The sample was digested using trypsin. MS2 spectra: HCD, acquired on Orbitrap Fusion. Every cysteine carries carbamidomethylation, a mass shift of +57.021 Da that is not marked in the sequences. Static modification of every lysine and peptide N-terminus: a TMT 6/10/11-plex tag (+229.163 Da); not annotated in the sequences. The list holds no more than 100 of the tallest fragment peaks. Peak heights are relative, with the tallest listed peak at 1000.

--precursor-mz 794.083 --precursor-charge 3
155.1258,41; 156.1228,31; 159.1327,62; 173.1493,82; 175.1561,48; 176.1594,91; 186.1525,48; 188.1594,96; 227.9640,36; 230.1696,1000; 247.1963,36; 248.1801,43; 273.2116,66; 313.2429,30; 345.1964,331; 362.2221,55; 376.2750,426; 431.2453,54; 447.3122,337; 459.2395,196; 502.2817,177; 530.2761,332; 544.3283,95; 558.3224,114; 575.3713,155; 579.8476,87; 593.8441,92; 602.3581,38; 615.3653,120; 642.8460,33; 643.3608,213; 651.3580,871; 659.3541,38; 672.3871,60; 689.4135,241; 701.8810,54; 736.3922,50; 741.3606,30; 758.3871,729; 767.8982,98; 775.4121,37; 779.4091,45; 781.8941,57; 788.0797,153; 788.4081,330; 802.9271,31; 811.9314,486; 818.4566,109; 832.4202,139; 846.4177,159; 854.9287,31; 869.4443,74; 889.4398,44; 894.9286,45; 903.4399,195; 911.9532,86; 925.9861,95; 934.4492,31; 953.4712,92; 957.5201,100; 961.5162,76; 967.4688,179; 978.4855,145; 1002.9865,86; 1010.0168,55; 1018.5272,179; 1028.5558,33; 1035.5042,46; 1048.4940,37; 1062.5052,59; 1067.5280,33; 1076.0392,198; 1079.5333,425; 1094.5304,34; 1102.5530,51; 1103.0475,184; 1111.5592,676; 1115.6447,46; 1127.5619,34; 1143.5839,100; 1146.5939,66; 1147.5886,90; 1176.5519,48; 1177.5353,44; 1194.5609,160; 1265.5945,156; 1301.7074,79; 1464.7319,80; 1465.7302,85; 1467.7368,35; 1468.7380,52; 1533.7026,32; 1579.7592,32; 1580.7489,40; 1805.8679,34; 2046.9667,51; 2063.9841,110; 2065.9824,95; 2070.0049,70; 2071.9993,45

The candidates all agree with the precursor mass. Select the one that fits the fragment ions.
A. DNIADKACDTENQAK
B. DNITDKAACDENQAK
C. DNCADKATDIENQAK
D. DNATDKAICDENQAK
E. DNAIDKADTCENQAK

DNAIDKADTCENQAK, choice E. Matched b and y ion counts: 24 for A, 16 for B, 15 for C, 17 for D and 30 for E.

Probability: 99%
Annotated peaks: [(230.1696, "tag ion"), (345.1964, "b1"), (376.2750, "y1"), (431.2453, "a2"), (447.3122, "y2"), (459.2395, "b2"), (502.2817, "a3"), (530.2761, "b3"), (544.3283, "internal-DKA"), (558.3224, "b6 2+"), (575.3713, "y3"), (593.8441, "b7 2+"), (615.3653, "a4"), (642.8460, "b8-NH3 2+"), (643.3608, "b4"), (651.3580, "b8 2+"), (659.3541, "internal-DKAD"), (672.3871, "y4-NH3"), (689.4135, "y4"), (701.8810, "b9 2+"), (741.3606, "b5-NH3"), (758.3871, "b5"), (781.8941, "b10 2+"), (788.0797, "precursor-H2O 3+"), (788.4081, "precursor-NH3 3+"), (802.9271, "y10-H2O 2+"), (811.9314, "y10 2+"), (818.4566, "y5"), (846.4177, "b11 2+"), (869.4443, "y11 2+"), (894.9286, "b12-NH3 2+"), (903.4399, "b12 2+"), (925.9861, "y12 2+"), (967.4688, "b13 2+"), (978.4855, "y6"), (1002.9865, "b14 2+"), (1010.0168, "y14-NH3 2+"), (1018.5272, "y14 2+"), (1062.5052, "y7-NH3"), (1079.5333, "y7"), (1115.6447, "b6"), (1176.5519, "y8-H2O"), (1177.5353, "y8-NH3"), (1194.5609, "y8"), (1265.5945, "y9"), (1301.7074, "b8"), (1805.8679, "b12")]